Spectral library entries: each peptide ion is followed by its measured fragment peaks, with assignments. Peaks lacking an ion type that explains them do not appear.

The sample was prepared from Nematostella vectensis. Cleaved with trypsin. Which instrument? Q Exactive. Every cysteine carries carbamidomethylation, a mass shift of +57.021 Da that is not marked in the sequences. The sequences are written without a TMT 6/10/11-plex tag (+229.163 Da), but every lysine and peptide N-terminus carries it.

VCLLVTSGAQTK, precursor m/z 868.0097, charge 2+
pk 230.169 1000 [tag ion]
pk 301.242 201 [a1+]
pk 329.237 313 [b1+]
pk 376.274 287 [y1+]
pk 477.321 133 [y2+]
pk 489.266 289 [b2+]
pk 574.355 117 [a3+]
pk 602.350 341 [b3+]
pk 605.380 106 [y3+]
pk 715.433 490 [b4+]
pk 733.438 163 [y5+]
pk 814.501 311 [b5+]
pk 820.468 204 [y6+]
pk 915.546 97 [b6+]
pk 921.514 379 [y7+]
pk 1020.583 263 [y8+]
pk 1133.667 178 [y9+]
pk 1406.780 243 [y11+]
ID confidence: 99%

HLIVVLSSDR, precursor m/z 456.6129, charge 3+
pk 110.071 98 [immonium H]
pk 112.087 38 [immonium R-NH3]
pk 158.092 89 [y1-NH3+]
pk 171.149 128 [internal VV-CO]
pk 175.118 522 [y1+]
pk 185.164 118 [internal IV-CO]
pk 199.144 66 [internal VV]
pk 213.159 47 [internal IV]
pk 230.170 135 [tag ion]
pk 273.119 83 [y2-NH3+]
pk 339.233 84 [a1+]
pk 360.150 58 [y3-NH3+]
pk 367.228 785 [b1+]
pk 377.177 78 [y3+]
pk 447.182 78 [y4-NH3+]
pk 452.317 100 [a2+]
pk 464.209 456 [y4+]
pk 480.312 1000 [b2+]
pk 559.282 41 [y5-H2O+]
pk 560.264 33 [y5-NH3+]
pk 565.401 491 [a3+]
pk 577.292 502 [y5+]
pk 593.395 729 [b3+]
pk 664.469 66 [a4+]
pk 676.361 369 [y6+]
pk 692.463 342 [b4+]
pk 775.428 256 [y7+]
pk 791.532 32 [b5+]
ID confidence: 99%

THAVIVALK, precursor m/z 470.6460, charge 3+
pk 110.071 136 [immonium H]
pk 143.117 69 [internal AV-CO]
pk 171.112 44 [internal AV]
pk 185.164 127 [internal VI-CO]
pk 213.159 59 [internal VI]
pk 230.169 215 [tag ion]
pk 284.195 21 [internal AVI]
pk 331.216 54 [b1+]
pk 376.273 514 [y1+]
pk 425.770 18 [b6++]
pk 440.279 163 [a2+]
pk 468.274 419 [b2+]
pk 489.357 392 [y2+]
pk 511.316 129 [a3+]
pk 539.311 810 [b3+]
pk 560.394 597 [y3+]
pk 610.383 514 [a4+]
pk 638.378 1000 [b4+]
pk 659.461 308 [y4+]
pk 723.467 109 [a5+]
pk 751.464 251 [b5+]
pk 772.545 85 [y5+]
ID confidence: 99%

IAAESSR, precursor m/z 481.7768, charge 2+
pk 102.055 102 [immonium E]
pk 112.087 229 [immonium R-NH3]
pk 115.086 114 [internal AA-CO]
pk 143.081 67 [internal AA]
pk 158.092 461 [y1-NH3+]
pk 175.118 769 [y1+]
pk 230.169 1000 [tag ion]
pk 245.123 256 [y2-NH3+]
pk 262.150 77 [y2+]
pk 272.122 53 [internal AAE]
pk 315.258 343 [a1+]
pk 331.171 52 [y3-H2O+]
pk 332.155 158 [y3-NH3+]
pk 343.252 375 [b1+]
pk 349.181 538 [y3+]
pk 414.289 345 [b2+]
pk 485.326 470 [b3+]
pk 549.260 140 [y5+]
pk 586.373 153 [a4+]
pk 614.368 732 [b4+]
pk 620.296 656 [y6+]
pk 673.404 75 [a5+]
pk 683.389 145 [b5-H2O+]
pk 701.399 349 [b5+]
pk 760.437 87 [a6+]
pk 770.425 73 [b6-H2O+]
pk 788.428 70 [b6+]
ID confidence: 99%